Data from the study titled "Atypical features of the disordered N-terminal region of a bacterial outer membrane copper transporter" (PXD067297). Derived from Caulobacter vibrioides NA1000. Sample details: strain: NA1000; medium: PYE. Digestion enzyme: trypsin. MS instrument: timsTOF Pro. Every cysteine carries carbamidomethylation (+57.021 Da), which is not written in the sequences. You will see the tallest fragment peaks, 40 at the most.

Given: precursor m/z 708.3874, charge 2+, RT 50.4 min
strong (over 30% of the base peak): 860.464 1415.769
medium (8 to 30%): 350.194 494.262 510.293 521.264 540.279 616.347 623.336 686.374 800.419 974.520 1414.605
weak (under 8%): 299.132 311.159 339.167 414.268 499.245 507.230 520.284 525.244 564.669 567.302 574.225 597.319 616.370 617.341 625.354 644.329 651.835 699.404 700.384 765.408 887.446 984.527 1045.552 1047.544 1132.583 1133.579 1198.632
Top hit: LGLSANPFGPIMAK - very high, 99%
Theoretical neutral mass: 1414.7643 Da
Matched intensity: 55%
Backbone bonds with an ion: 8 of 13
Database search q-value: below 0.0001
Protein: Polysaccharide deacetylase cpaM (cpaM, A0A0H3CCI5)
Taxon: Caulobacter vibrioides
Measured neutral mass: 1414.760 Da
Termini: one end was not made by the enzyme
Peak labels: 616.347 = y6, 623.336 = y12^2, 651.835 = y13^2, 800.419 = b8, 860.464 = y8, 974.520 = y9, 1045.552 = y10, 1132.583 = y11, 1133.579 = y11+i, 1198.632 = b12, 1415.769 = prec